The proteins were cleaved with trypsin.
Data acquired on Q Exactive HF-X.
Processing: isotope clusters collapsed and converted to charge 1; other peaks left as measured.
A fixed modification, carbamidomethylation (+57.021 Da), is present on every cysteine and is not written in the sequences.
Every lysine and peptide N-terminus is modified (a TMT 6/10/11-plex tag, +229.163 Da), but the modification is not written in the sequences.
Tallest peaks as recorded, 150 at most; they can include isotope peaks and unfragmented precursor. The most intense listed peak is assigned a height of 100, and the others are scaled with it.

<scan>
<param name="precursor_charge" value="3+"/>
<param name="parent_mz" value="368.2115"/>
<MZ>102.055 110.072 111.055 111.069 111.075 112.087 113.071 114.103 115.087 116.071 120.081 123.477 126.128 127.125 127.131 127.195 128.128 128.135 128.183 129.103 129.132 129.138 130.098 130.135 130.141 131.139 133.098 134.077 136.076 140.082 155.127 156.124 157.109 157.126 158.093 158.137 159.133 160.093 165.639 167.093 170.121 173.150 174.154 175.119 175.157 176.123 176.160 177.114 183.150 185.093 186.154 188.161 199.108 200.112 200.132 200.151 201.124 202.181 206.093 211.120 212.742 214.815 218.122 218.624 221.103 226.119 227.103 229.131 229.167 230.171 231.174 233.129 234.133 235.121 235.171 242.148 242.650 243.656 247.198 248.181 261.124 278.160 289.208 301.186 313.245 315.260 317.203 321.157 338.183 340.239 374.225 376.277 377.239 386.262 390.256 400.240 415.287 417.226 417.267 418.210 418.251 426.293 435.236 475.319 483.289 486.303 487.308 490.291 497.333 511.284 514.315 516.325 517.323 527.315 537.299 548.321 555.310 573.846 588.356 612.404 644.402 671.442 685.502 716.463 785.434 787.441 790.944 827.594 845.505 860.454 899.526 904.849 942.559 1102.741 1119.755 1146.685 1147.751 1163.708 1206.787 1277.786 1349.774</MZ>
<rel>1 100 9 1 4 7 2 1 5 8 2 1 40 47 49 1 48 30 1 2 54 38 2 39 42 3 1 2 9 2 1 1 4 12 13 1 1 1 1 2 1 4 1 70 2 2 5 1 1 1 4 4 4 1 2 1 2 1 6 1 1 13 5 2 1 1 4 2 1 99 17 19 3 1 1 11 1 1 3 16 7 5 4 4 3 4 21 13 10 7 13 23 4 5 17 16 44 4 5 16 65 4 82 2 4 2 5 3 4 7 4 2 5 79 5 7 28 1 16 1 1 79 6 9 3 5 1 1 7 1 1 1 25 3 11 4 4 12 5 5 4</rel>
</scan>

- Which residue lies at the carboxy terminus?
  Arginine (R).

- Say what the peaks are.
  175.119 -> y1 +R; 338.183 -> y2 +Y; 435.236 -> y3 +P; 218.122 -> y3++; 548.321 -> y4 +I; 229.131 -> y5+++ +H; 317.203 -> b1 +S; 418.251 -> b2 +T; 555.310 -> b3 +H; 278.160 -> b3++; 157.109 -> y1-H2O; 158.093 -> y1-NH3; 321.157 -> y2-NH3; 417.226 -> y3-H2O; 418.210 -> y3-NH3; 400.240 -> b2-H2O; 537.299 -> b3-H2O; 374.225 -> b5-H2O++; 289.208 -> a1; 390.256 -> a2; 527.315 -> a3; 233.129 -> int. PY-CO; 261.124 -> int. PY; 110.072 -> H immonium; 112.087 -> R-NH3 immonium; 136.076 -> Y immonium; 230.171 -> intact tag; 126.128 -> reporter; 127.125 -> reporter; 127.131 -> reporter; 128.128 -> reporter; 128.135 -> reporter; 129.132 -> reporter; 129.138 -> reporter; 130.135 -> reporter; 130.141 -> reporter; 131.139 -> reporter; 111.075 -> H immonium 13C; 176.123 -> y1 13C; 218.624 -> y3++ 13C; 231.174 -> intact tag 13C; 234.133 -> int. PY-CO 13C

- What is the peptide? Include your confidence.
  STHIPYR (fairly high)